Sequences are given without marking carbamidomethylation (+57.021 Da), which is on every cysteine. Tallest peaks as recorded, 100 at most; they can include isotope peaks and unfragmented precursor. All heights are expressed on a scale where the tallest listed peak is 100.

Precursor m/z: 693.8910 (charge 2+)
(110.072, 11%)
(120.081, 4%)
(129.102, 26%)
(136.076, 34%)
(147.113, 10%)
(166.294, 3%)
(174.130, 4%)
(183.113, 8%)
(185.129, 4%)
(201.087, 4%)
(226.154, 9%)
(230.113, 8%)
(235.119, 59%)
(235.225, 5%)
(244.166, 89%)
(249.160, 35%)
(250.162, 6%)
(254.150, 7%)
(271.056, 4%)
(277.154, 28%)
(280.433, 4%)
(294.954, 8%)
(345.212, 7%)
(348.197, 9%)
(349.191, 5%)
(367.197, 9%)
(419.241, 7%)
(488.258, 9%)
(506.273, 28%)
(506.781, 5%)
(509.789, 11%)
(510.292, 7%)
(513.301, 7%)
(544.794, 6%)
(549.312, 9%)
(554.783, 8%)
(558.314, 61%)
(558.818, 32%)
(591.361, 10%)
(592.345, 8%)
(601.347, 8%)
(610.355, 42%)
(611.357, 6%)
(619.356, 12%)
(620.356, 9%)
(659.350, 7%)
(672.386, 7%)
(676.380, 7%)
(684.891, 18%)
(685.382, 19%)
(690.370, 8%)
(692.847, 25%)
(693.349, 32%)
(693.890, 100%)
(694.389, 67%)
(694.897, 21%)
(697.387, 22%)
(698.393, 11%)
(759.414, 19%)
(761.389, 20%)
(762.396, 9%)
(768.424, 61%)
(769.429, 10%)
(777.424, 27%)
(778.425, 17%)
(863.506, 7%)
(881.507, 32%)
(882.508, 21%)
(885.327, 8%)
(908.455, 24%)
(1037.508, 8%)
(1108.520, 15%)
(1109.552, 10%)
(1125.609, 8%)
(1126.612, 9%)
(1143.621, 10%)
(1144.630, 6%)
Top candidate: LSAPHLASPPATPK 99%
PTMs: none
Calculated monoisotopic mass: 1385.7667 Da
Mass error: +0.5 ppm
Share of listed intensity explained: 74%
From protein: Transcription factor Gibbin (AHDC1, Q5TGY3)
Protein positions: 1500-1513
Protein's organism: Homo sapiens
Order not fixed by the main ion series: L1-A3, P10-A11
Annotated peaks:
immonium H: 110.072
y1-H2O: 129.102
y1: 147.113
b2-H2O: 183.113
internal-LA: 185.129
y2-H2O: 226.154
internal-PH: 235.119
y2: 244.166
b3-H2O: 254.150
y3: 345.212
internal-PPAT: 367.197
internal-APHL: 419.241
b5-H2O: 488.258
b5: 506.273
y10 2+: 509.789
y10 2+ iso1: 510.292
y5: 513.301
y11-H2O 2+: 549.312
y11 2+: 558.314
y11 2+ iso1: 558.818
a6: 591.361
y6-H2O: 592.345
b6-H2O: 601.347
y6: 610.355
y6 iso1: 611.357
b6: 619.356
b6 iso1: 620.356
b7-H2O: 672.386
precursor-H2O 2+: 684.891
precursor-NH3 2+: 685.382
precursor 2+: 693.890
precursor 2+ iso1: 694.389
precursor 2+ iso2: 694.897
y7: 697.387
y7 iso1: 698.393
b8-H2O: 759.414
y8: 768.424
y8 iso1: 769.429
b8: 777.424
b8 iso1: 778.425
y9-H2O: 863.506
y9: 881.507
y9 iso1: 882.508
b12-H2O: 1125.609
b12-H2O iso1: 1126.612
b12: 1143.621
b12 iso1: 1144.630

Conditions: organism=Homo sapiens. Spectra were acquired by HCD fragmentation.